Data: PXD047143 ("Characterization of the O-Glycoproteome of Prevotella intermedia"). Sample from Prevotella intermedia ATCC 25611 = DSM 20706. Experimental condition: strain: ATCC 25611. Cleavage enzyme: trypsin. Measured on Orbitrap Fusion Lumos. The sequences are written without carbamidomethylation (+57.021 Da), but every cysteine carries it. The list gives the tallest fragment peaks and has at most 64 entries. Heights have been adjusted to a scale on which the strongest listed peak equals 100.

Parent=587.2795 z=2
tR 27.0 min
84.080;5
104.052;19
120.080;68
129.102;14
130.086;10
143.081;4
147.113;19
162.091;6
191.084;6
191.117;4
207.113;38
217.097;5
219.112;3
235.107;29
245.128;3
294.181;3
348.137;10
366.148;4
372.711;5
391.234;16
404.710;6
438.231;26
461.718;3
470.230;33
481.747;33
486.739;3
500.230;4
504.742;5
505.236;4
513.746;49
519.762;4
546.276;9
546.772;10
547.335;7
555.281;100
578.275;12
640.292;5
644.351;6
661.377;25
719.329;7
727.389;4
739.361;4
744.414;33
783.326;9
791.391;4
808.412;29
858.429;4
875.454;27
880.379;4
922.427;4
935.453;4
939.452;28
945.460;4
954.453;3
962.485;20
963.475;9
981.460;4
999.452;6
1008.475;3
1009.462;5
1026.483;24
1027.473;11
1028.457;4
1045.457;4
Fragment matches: [(147.113, "y1"), (294.181, "y2"), (391.234, "y3"), (547.335, "y4"), (661.377, "y5"), (808.412, "y6"), (404.710, "y6++"), (939.452, "y7"), (470.230, "y7++"), (1026.483, "y8"), (513.746, "y8++"), (235.107, "b2"), (366.148, "b3"), (783.326, "b6"), (880.379, "b7"), (129.102, "y1-H2O"), (130.086, "y1-NH3"), (644.351, "y5-NH3"), (744.414, "y6-CH4SO"), (791.391, "y6-NH3"), (372.711, "y6-CH4SO++"), (875.454, "y7-CH4SO"), (922.427, "y7-NH3"), (438.231, "y7-CH4SO++"), (461.718, "y7-NH3++"), (962.485, "y8-CH4SO"), (1008.475, "y8-H2O"), (1009.462, "y8-NH3"), (481.747, "y8-CH4SO++"), (504.742, "y8-H2O++"), (505.236, "y8-NH3++"), (217.097, "b2-H2O"), (348.137, "b3-H2O"), (719.329, "b6-CH4SO"), (207.113, "a2"), (555.281, "prec-CH4SO++"), (578.275, "prec-H2O++"), (245.128, "internal-PF"), (84.080, "imm. K-NH3"), (104.052, "imm. M"), (120.080, "imm. F")]
Peptide: FSMM[Oxidation]NRPFK
Conf.: secure, 99%
Mods: oxidation on M4 | Mass error: -2.2 ppm | Share of listed intensity explained: 86% | Bond coverage: 8 of 8 | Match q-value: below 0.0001 | Measured neutral mass: 1172.544 Da | Stretches of unproven order: none